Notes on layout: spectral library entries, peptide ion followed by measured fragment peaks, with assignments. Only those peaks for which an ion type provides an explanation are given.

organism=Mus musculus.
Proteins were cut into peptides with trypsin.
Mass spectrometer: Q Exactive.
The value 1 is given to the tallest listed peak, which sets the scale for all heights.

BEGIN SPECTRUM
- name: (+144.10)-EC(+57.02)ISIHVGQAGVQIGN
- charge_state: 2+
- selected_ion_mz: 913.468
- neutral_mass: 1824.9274
          n         m/z intensidade  atribuição
          1     101.071       0.165       Imm-Q
          2     110.071       0.846       Imm-H
          3     133.060       0.165          y1
          4     145.108       0.788   whole tag
          5     173.055       0.182      y2-NH3
          6     190.083       0.255          y2
          7     228.134       0.252 AGV internal
          8     246.156       0.241          a1
          9     274.152       0.343          b1
         10     285.156       0.251      y3-H2O
         11     413.212       0.144      y4-H2O
         12     434.183       0.450          b2
         13     519.271       0.221          a3
         14     520.770       0.361        b8++
         15     547.266       0.515          b3
         16     584.799       0.593        b9++
         17     616.288       0.799      b4-H2O
         18     620.316       0.321       b10++
         19     634.299       0.745          b4
         20     648.828       0.688       b11++
         21     698.363       0.192       b12++
         22     719.386       0.155          a5
         23     729.373       1.000      b5-H2O
         24     747.382       0.699          b5
         25     856.446       0.208          a6
         26     884.441       0.476          b6
         27     983.508       0.170          b7
END SPECTRUM
Reliability: 0.99

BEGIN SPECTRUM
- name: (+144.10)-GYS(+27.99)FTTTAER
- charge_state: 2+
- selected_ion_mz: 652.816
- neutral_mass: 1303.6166
          n         m/z intensidade  atribuição
          1     112.087       0.081   Imm-R-NH3
          2     120.081       0.079       Imm-F
          3     136.076       0.253       Imm-Y
          4     145.108       0.305   whole tag
          5     158.092       0.191      y1-NH3
          6     174.135       0.221          a1
          7     175.119       1.000          y1
          8     202.130       0.362          b1
          9     287.135       0.104      y2-NH3
         10     337.199       0.183          a2
         11     358.172       0.088      y3-NH3
         12     365.195       0.134          b2
         13     375.199       0.067          y3
         14     476.246       0.085          y4
         15     480.221       0.064          b3
         16     577.295       0.137          y5
         17     599.294       0.121          a4
         18     627.290       0.156          b4
         19     678.342       0.195          y6
         20     710.326       0.151      b5-H2O
         21     728.337       0.135          b5
         22     811.375       0.110      b6-H2O
         23     825.410       0.154          y7
         24     912.424       0.070      b7-H2O
         25     940.437       0.264          y8
         26    1103.500       0.126          y9
END SPECTRUM
Reliability: 0.90

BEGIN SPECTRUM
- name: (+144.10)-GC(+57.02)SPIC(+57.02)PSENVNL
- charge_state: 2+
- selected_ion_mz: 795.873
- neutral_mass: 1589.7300
          n         m/z intensidade  atribuição
          1     133.043       0.170  Imm-C(cam)
          2     145.108       0.168   whole tag
          3     202.130       0.080          b1
          4     228.134       0.073      y2-H2O
          5     229.118       0.186      y2-NH3
          6     246.145       0.176          y2
          7     296.124       0.193 PSE-H2O internal
          8     314.134       0.149 PSE internal
          9     331.124       0.104 SEN internal
         10     334.166       0.102          a2
         11     345.122       0.092 C(+57.02)SP internal
         12     362.162       0.277          b2
         13     371.174       0.136 PIC(+57.02) internal
         14     421.198       0.209          a3
         15     428.177       0.382 PSEN internal
         16     431.183       0.482      b3-H2O
         17     449.193       0.846          b3
         18     518.253       0.070          a4
         19     527.246       0.206 PSENV internal
         20     528.236       0.215      b4-H2O
         21     546.247       0.178          b4
         22     631.337       0.354          a5
         23     659.331       1.000          b5
         24     791.367       0.436          a6
         25     819.362       0.579          b6
         26    1132.491       0.072          b9
         27    1246.534       0.107         b10
END SPECTRUM
Reliability: 0.99

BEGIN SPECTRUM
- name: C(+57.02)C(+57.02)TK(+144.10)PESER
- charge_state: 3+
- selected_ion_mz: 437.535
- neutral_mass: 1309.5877
          n         m/z intensidade  atribuição
          1     112.087       0.045   Imm-R-NH3
          2     133.043       0.409          a1
          3     145.108       0.190   whole tag
          4     158.092       0.123      y1-NH3
          5     175.119       0.568          y1
          6     189.087       0.049 ES-CO internal
          7     199.108       0.113 PE-CO internal
          8     217.082       0.080 ES internal
          9     227.102       0.134 PE internal
         10     309.148       0.058        y5++
         11     314.134       0.075 PES internal
         12     321.068       0.089          b2
         13     356.242       0.119 TK(+144.10)-H2O internal
         14     374.166       0.070      y3-NH3
         15     374.252       0.099 TK(+144.10) internal
         16     391.193       0.299          y3
         17     443.176       0.047 PESE internal
         18     445.247       0.153        y6++
         19     495.771       0.158        y7++
         20     502.226       0.064      y4-H2O
         21     520.236       0.191          y4
         22     575.786       0.081        y8++
         23     600.262       0.107      y5-NH3
         24     617.289       1.000          y5
END SPECTRUM
Reliability: 0.99

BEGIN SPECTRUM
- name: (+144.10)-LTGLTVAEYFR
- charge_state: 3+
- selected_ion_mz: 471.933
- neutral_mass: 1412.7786
          n         m/z intensidade  atribuição
          1     102.055       0.052       Imm-E
          2     120.081       0.545       Imm-F
          3     136.076       0.271       Imm-Y
          4     145.108       0.187   whole tag
          5     158.092       0.124      y1-NH3
          6     175.119       0.441          y1
          7     230.198       0.098          a1
          8     258.193       0.200          b1
          9     305.160       0.259      y2-NH3
         10     322.187       0.169          y2
         11     359.241       0.120          b2
         12     364.150       0.081 AEY internal
         13     398.252       0.053      b3-H2O
         14     416.262       0.715          b3
         15     468.224       0.117      y3-NH3
         16     485.251       0.603          y3
         17     501.352       0.378          a4
         18     529.347       0.498          b4
         19     596.282       0.086      y4-H2O
         20     612.384       0.848      b5-H2O
         21     614.293       0.486          y4
         22     630.395       0.199          b5
         23     685.331       1.000          y5
         24     711.453       0.050      b6-H2O
         25     784.399       0.148          y6
END SPECTRUM
Reliability: 0.99